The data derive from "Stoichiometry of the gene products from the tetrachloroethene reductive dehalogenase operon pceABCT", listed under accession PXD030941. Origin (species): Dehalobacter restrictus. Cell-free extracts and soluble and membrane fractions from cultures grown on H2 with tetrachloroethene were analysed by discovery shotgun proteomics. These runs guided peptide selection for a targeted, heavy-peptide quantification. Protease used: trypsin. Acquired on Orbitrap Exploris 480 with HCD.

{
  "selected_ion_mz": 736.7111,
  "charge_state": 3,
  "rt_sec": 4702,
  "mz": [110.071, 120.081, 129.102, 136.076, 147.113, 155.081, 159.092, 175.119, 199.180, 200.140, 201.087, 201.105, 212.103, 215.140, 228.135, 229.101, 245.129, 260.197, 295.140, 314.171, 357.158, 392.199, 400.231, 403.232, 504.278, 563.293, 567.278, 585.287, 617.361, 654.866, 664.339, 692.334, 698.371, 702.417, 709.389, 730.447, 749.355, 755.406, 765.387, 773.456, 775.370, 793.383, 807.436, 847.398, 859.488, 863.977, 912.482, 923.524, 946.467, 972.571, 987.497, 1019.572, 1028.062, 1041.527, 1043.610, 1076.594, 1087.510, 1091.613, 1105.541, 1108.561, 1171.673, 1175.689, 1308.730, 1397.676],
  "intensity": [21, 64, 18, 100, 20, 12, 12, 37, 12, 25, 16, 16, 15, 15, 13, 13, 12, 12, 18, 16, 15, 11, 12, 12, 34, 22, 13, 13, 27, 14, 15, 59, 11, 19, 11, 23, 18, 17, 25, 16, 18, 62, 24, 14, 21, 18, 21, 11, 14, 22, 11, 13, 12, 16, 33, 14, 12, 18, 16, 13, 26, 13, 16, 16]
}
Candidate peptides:
- EAALAELLPMQEGDFYGILK [90%]
PTMs: none | Calculated mass: 2207.1184 Da | Error: -3.1 ppm | Matched intensity: 27% | Neutral mass: 2207.111 Da
Fragment ions: 147.113 y1, 260.197 y2, 912.482 y8, 1041.527 y9, 1397.676 y12, 201.087 b2, 585.287 b6, 698.371 b7, 129.102 y1-H2O, 567.278 b6-H2O, 314.171 internal-LAE, 357.158 internal-PMQ, 120.081 F immonium, 136.076 Y immonium
Probable second peptide in the scan: SRGVYETPGGTILYAAHQALELLTLDR, charge 4, m/z 736.89; its peaks: 175.119 y1, 400.231 b4, 403.232 y3, 504.278 y4, 563.293 b5, 617.361 y5, 692.334 b6, 730.447 y6, 793.383 b7, 859.488 y7, 972.571 y8, 1043.610 y9, 1171.673 y10, 1308.730 y11